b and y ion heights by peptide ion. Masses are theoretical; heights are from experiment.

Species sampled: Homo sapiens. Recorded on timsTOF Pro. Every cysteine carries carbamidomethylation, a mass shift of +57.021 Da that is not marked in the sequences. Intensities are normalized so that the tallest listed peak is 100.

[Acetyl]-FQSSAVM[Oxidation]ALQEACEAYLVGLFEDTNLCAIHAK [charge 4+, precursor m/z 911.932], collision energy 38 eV
355.209[44] y3+
406.726[58] y7++
468.293[23] y4+
514.271[43] y9++
539.330[53] y5+
563.246[8] b5+
662.314[40] b6+
699.361[42] y6+
709.840[50] y12++
794.893[40] y14++
812.445[18] y7+
844.427[100] y15++
900.969[47] y16++
926.488[24] y8+
982.501[42] y17++
1018.020[50] y18++
1027.535[36] y9+
1082.541[47] y19++
1142.562[37] y10+
1162.556[25] y20++
1198.075[41] y21++
1271.605[10] y11+
1326.625[28] y23++
1418.673[9] y12+
1418.686[8] y25++
1588.779[25] y14+

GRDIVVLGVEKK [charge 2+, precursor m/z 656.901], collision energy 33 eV
275.208[73] y2+
404.250[47] y3+
442.241[16] b4+
541.309[14] b5+
560.340[100] y5+
640.378[62] b6+
673.424[59] y6+
753.462[29] b7+
772.493[26] y7+
810.483[26] b8+
871.561[40] y8+
909.552[86] b9+
984.645[66] y9+
1038.594[45] b10+
1099.672[15] y10+
1166.689[32] b11+

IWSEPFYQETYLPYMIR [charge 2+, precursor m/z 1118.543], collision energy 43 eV
288.203[68] y2+
387.203[100] b3+
516.245[68] b4+
582.307[29] y4+
613.298[80] b5+
679.360[65] y5+
760.366[44] b6+
792.444[52] y6+
923.430[14] b7+
955.507[80] y7+
1056.555[29] y8+
1180.531[62] b9+
1185.597[36] y9+
1281.579[48] b10+
1313.656[95] y10+
1444.642[62] b11+
1654.779[23] b13+

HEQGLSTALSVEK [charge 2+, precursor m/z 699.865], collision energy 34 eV
267.109[100] b2+
375.224[82] y3+
462.256[71] y4+
753.353[77] b7+
834.457[71] y8+
937.474[52] b9+
1132.621[97] y11+
1261.663[82] y12+

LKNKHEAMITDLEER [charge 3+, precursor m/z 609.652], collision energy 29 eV
273.648[59] y4++
304.162[79] y2+
356.229[20] b3+
381.685[9] y6++
411.235[59] b7++
433.204[39] y3+
438.227[8] y7++
476.755[76] b8++
484.324[40] b4+
533.297[100] b9++
546.288[59] y4+
583.821[33] b10++
621.383[50] b5+
641.335[36] b11++
661.315[56] y5+
672.317[20] y11++
736.364[17] y12++
750.426[7] b6+
762.363[58] y6+
762.398[28] b13++
793.386[54] y13++
821.463[46] b7+
857.433[7] y14++
875.447[73] y7+
952.503[19] b8+
1006.487[30] y8+
1065.587[33] b9+
1077.525[34] y9+
1206.567[27] y10+
1343.626[8] y11+

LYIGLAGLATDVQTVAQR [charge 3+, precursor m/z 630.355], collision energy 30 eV
303.178[18] y2+
374.215[60] y3+
390.239[45] b3+
447.260[51] b4+
473.283[47] y4+
560.344[30] b5+
574.331[39] y5+
631.381[8] b6+
688.403[31] b7+
702.389[100] y6+
721.902[62] y14++
801.458[37] y7+
801.487[42] b8+
916.485[64] y8+
1017.532[18] y9+
1088.569[9] y10+
1088.599[30] b11+
1187.667[17] b12+